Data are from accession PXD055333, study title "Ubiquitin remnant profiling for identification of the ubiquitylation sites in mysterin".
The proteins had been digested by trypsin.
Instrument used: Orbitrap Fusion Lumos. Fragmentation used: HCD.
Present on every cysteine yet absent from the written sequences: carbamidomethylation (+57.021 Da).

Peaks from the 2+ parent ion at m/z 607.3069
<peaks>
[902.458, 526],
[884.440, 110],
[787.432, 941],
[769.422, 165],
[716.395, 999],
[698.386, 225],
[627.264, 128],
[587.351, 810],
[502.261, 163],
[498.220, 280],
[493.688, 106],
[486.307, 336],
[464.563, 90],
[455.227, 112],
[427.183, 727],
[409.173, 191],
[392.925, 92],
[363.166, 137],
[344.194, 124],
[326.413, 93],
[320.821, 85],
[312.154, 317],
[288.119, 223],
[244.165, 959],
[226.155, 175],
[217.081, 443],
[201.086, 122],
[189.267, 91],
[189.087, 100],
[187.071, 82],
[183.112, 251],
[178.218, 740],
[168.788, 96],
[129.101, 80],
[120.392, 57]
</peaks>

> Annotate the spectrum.
y5 716.40
y2 244.17
y6 787.43
y4 587.35
b4 427.18
y7 902.46
internal TD 217.08
y3 486.31
b3 312.15
b5 498.22
a2 183.11
y5-18 698.39
internal TDA 288.12
b4-18 409.17
y2-18 226.16
y6-18 769.42
y8(2+) 502.26
b6 627.26
internal TK[GG] 344.19
internal AE 201.09
y7-18 884.44
internal TD-28 189.09
internal DA 187.07
y1-18 129.10

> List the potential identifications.
[Gln->pyro-Glu]-QVTDAETK[GG]PK (99%)

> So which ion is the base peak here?
The signal at m/z 716.395 is annotated y5: the last 5 residues (ETKPK), charge 1+.

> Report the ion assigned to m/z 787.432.
The ion observed at m/z 787.432 is y6. It represents the last 6 residues (AETKPK), charge 1+.

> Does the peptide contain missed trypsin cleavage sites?
The peptide contains none.

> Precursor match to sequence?
Theory gives m/z 607.3066; the error is then +0.5 ppm.